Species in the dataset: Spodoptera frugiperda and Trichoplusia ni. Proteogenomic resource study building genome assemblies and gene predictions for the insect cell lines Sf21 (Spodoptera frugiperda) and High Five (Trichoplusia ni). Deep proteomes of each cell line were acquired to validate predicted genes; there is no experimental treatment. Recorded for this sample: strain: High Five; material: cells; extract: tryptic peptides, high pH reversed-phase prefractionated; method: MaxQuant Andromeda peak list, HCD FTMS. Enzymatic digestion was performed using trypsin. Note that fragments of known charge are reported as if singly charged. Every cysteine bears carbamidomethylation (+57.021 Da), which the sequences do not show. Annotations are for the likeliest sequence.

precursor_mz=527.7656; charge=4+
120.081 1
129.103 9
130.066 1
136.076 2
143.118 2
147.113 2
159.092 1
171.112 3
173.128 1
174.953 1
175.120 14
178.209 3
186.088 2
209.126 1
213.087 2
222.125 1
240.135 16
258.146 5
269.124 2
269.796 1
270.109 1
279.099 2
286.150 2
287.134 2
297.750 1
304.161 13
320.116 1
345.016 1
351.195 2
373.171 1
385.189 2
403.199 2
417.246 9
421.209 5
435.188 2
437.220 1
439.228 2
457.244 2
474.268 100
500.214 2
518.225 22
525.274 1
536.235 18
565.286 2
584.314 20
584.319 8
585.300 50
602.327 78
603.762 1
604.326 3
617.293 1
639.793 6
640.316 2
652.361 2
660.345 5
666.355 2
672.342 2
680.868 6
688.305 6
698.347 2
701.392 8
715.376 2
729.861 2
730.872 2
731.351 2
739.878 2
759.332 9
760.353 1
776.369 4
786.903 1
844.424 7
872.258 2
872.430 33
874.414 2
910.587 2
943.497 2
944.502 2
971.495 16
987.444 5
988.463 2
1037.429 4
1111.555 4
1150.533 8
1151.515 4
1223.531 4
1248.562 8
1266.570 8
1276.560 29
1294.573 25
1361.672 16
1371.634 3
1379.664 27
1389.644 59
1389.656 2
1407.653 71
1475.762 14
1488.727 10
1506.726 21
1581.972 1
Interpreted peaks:
175.120  y1
304.161  y2
417.246  y3
209.126  y3^2
474.268  y4
602.327  y5
701.392  y6
351.195  y6^2
652.361  y11^2
680.868  y12^2
1475.762  y13
786.903  y14^2
844.424  y15^2
660.345  y17^3
258.146  b2
421.209  b3
536.235  b4
1223.531  b10
1294.573  b11
1407.653  b12
1506.726  b13
286.150  y2-H2O
287.134  y2-NH3
457.244  y4-NH3
584.314  y5-H2O
585.300  y5-NH3
729.861  y13-NH3^2
240.135  b2-H2O
403.199  b3-H2O
518.225  b4-H2O
603.762  b10-NH3^2
1276.560  b11-H2O
1389.644  b12-H2O
1488.727  b13-H2O
1266.570  a11
1379.664  a12
143.118  internal-GL-CO
171.112  internal-GL
186.088  internal-QG
213.087  internal-DP
270.109  internal-PN[Deamidated]G
279.099  internal-YD
688.305  internal-PN[Deamidated]GFRD
120.081  immonium F
136.076  immonium Y
Proposed sequence: EKYDPN[Deamidated]GFRDALVQGLER (very likely, 95%)
PTMs: deamidation on N6 | Formula: C92H142N26O31 | Error: -0.1 ppm | Intensity explained: 77% | Bond coverage: 15 of 17 | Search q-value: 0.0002 | Residues whose order the peaks leave open: F8-D10